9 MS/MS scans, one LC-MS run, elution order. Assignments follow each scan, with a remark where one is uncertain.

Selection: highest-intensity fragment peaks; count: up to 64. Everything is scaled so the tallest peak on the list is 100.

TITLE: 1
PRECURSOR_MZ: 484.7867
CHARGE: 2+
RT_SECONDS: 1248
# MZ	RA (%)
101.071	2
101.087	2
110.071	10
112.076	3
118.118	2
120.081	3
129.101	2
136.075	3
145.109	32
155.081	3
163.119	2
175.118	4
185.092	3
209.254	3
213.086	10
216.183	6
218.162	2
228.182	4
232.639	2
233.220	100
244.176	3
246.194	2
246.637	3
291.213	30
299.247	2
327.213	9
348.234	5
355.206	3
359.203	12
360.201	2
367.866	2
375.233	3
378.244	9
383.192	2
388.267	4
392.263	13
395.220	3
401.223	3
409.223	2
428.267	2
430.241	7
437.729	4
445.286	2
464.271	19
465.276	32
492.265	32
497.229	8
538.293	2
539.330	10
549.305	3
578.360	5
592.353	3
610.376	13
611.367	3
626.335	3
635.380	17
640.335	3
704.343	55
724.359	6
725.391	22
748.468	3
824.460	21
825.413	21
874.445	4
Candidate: [iTRAQ4plex]-VDAPPVAR [very low]
Precursor neutral mass: 967.559 Da
Identified fragments: tag ion = 145.109; y1+ = 175.118; a1+ = 216.183; b1+ = 244.176; y3-H2O+ = 327.213; b2+ = 359.203; b3+ = 430.241; y5+ = 539.330; y7+ = 725.391

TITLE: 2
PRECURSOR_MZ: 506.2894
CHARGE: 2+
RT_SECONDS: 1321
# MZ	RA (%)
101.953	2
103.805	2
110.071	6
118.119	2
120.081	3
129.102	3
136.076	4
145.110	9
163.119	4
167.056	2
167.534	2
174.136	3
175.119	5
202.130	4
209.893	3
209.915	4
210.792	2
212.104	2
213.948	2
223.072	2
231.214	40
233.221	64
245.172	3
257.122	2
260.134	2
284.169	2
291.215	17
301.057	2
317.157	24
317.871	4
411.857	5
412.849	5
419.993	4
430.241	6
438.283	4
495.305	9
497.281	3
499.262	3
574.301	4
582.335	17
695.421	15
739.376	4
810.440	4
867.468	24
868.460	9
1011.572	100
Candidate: [iTRAQ4plex]-GDLSGFK[iTRAQ4plex] [high]
Mods: an iTRAQ 4-plex tag on the N-terminus and an iTRAQ 4-plex tag on K7 | Precursor neutral mass: 1010.564 Da | Order not fixed by the main ion series: none
Identified fragments: immonium F = 120.081; tag ion = 145.110; a1+ = 174.136; b1+ = 202.130; y1+ = 291.215; b2+ = 317.157; b3+ = 430.241; y2+ = 438.283; y3+ = 495.305; prec-H2O++ = 497.281; b4-H2O+ = 499.262; b5+ = 574.301; y4+ = 582.335; y5+ = 695.421; y6+ = 810.440; prec+ = 1011.572

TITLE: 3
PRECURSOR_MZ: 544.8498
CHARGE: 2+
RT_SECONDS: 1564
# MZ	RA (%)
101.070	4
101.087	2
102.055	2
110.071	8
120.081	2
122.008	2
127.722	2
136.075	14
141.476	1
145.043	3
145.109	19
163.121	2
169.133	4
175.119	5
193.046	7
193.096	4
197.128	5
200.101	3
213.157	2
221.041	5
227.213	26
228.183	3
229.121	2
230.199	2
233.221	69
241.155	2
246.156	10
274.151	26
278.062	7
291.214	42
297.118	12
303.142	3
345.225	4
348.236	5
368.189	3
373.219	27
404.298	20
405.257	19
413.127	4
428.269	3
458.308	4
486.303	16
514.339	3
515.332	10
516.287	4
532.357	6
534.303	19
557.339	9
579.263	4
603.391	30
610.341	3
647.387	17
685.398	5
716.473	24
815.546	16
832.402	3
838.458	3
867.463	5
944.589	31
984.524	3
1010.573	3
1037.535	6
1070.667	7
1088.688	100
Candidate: [iTRAQ4plex]-EVIAQLK[iTRAQ4plex] [fairly high]
Mods: an iTRAQ 4-plex tag on the N-terminus and an iTRAQ 4-plex tag on K7 | Precursor neutral mass: 1087.685 Da | Order not fixed by the main ion series: none
Identified fragments: immonium Q = 101.070; immonium E = 102.055; tag ion = 145.109; a1+ = 246.156; b1+ = 274.151; y1+ = 291.214; a2+ = 345.225; b2+ = 373.219; y2+ = 404.298; a3+ = 458.308; b3+ = 486.303; y3-NH3+ = 515.332; y3+ = 532.357; b4+ = 557.339; y4+ = 603.391; b5+ = 685.398; y5+ = 716.473; y6+ = 815.546; prec+ = 1088.688

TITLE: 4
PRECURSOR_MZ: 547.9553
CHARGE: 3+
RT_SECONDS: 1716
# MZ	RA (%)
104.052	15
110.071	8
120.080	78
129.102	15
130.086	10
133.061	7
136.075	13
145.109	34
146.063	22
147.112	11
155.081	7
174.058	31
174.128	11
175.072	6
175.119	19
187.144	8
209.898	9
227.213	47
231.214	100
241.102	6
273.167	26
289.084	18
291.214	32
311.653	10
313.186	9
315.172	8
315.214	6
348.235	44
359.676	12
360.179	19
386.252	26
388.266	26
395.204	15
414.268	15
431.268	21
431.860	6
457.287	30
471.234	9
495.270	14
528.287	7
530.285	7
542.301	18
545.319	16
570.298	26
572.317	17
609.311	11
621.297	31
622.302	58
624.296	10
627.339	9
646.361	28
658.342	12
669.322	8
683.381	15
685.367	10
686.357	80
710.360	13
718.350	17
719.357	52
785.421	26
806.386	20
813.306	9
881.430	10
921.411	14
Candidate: [iTRAQ4plex]-QIAN[Deamidated]NVFTNM[Oxidation]GK[iTRAQ4plex] [fairly high] / [iTRAQ4plex]-QIANN[Deamidated]VFTNM[Oxidation]GK[iTRAQ4plex] [very low]
Mods: an iTRAQ 4-plex tag on the N-terminus, deamidation on N4, oxidation on M10 and an iTRAQ 4-plex tag on K12 | Precursor neutral mass: 1640.844 Da | Order not fixed by the main ion series: none
Identified fragments under the best match: immonium M = 104.052; immonium F = 120.080; tag ion = 145.109; b1+ = 273.167; y1+ = 291.214; y2+ = 348.235; b2+ = 386.252; b3+ = 457.287; y3+ = 495.270; b4+ = 572.317; y4+ = 609.311; y5-CH4SO+ = 646.361; b5+ = 686.357; y5+ = 710.360; b6+ = 785.421

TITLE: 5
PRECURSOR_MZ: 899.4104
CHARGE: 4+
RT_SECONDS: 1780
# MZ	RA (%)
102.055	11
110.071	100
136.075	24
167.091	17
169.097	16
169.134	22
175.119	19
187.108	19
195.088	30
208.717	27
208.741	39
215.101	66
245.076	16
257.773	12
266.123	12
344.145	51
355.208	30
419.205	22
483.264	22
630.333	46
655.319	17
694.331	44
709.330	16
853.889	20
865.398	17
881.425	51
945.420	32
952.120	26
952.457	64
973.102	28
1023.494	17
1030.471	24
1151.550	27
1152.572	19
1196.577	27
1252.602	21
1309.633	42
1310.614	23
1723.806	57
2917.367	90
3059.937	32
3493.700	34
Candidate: VDEYGNPVAGHGVGTGMETHGGVGTGAAAGGHFQPM[Oxidation]R [low]
Precursor neutral mass: 3593.612 Da
Identified fragments: immonium E = 102.055; immonium H = 110.071; immonium Y = 136.075; int. GH-CO = 167.091; y1+ = 175.119; a2+ = 187.108; int. GH = 195.088; b2+ = 215.101; int. DE = 245.076; int. AGH = 266.123; b3+ = 344.145; y3-CH4SO+ = 355.208; y3+ = 419.205; y4-CH4SO+ = 483.264; y5-CH4SO+ = 630.333; y5+ = 694.331; y18-NH3++ = 853.889; b9+ = 945.420; y14-CH4SO+ = 1309.633; y18+ = 1723.806; y31+ = 2917.367

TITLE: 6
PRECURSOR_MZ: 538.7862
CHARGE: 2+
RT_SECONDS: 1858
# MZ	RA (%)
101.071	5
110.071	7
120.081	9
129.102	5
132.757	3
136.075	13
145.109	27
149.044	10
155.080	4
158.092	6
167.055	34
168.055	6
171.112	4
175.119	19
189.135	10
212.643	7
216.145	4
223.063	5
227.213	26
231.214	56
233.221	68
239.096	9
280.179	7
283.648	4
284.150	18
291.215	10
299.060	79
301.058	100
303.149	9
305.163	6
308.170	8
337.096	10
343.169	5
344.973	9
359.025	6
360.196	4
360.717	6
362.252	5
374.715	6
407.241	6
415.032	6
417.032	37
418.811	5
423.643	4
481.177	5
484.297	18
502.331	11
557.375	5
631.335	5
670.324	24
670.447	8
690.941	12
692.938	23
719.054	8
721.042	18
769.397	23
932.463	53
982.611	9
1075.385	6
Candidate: [iTRAQ4plex]-YVFYAGGR [low]
Precursor neutral mass: 1075.558 Da
Identified fragments: immonium F = 120.081; immonium Y = 136.075; tag ion = 145.109; y1-NH3+ = 158.092; y1+ = 175.119; a1+ = 280.179; b1+ = 308.170; y4-NH3+ = 343.169; y4+ = 360.196; b2+ = 407.241; y6+ = 670.324; y7+ = 769.397

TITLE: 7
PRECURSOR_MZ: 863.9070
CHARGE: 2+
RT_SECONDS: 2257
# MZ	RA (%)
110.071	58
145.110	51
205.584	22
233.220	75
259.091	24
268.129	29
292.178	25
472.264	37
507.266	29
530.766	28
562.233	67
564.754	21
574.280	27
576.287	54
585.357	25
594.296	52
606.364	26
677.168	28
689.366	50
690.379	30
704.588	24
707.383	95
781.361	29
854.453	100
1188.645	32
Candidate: [iTRAQ4plex]-FSQSIFHSSPTSEE [fairly high]
Mods: an iTRAQ 4-plex tag on the N-terminus | Precursor neutral mass: 1725.799 Da | Order not fixed by the main ion series: S2-Q3, H7-S9, P10-E14
Identified fragments: immonium H = 110.071; tag ion = 145.110; y2-H2O+ = 259.091; b1+ = 292.178; b3+ = 507.266; b8-H2O++ = 530.766; y5+ = 562.233; b9-H2O++ = 574.280; b4-H2O+ = 576.287; b4+ = 594.296; b5-H2O+ = 689.366; b5+ = 707.383; b13-H2O++ = 781.361; b6+ = 854.453

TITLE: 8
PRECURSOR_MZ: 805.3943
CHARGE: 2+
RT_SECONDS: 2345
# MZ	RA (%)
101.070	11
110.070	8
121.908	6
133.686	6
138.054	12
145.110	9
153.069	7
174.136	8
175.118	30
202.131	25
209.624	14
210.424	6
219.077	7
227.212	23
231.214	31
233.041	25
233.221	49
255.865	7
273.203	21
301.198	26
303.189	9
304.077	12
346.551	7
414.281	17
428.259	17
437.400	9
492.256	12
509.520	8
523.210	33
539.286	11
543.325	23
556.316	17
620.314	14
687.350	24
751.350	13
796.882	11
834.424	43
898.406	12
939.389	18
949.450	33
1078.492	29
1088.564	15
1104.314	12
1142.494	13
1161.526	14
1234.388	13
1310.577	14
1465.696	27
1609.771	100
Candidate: [iTRAQ4plex]-GVLEQSLTDAQC[Methylthio]R [high]
Mods: an iTRAQ 4-plex tag on the N-terminus and methylthio (MMTS) blocking on C12 | Precursor neutral mass: 1608.774 Da | Order not fixed by the main ion series: Q5-D9, A10-C12
Identified fragments: immonium Q = 101.070; tag ion = 145.110; a1+ = 174.136; y1+ = 175.118; b1+ = 202.131; a2+ = 273.203; b2+ = 301.198; b3+ = 414.281; y4+ = 523.210; b4+ = 543.325; prec-NH3++ = 796.882; prec+ = 1609.771

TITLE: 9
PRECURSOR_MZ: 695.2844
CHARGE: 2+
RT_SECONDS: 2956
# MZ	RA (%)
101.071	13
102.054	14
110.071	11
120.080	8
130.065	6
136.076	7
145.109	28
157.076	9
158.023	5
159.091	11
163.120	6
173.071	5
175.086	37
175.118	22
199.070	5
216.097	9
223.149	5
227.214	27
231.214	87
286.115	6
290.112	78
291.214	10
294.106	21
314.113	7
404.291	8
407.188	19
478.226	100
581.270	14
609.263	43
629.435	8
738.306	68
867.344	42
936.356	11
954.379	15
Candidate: unknown
Precursor neutral mass: 1388.554 Da

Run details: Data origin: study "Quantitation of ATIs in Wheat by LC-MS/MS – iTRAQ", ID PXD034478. Species listed for the study: Triticum aestivum and Triticum turgidum subsp. durum. The sample: material: wholemeal flour (grain); extract: total extractable protein (50% 1-propanol, Tris-HCl, DTT), tryptic peptides; itraq mix: control cultivar (114, 116) and ATI-silenced line (115, 117). Proteins were cut into peptides with trypsin. The instrument used was Q Exactive HF.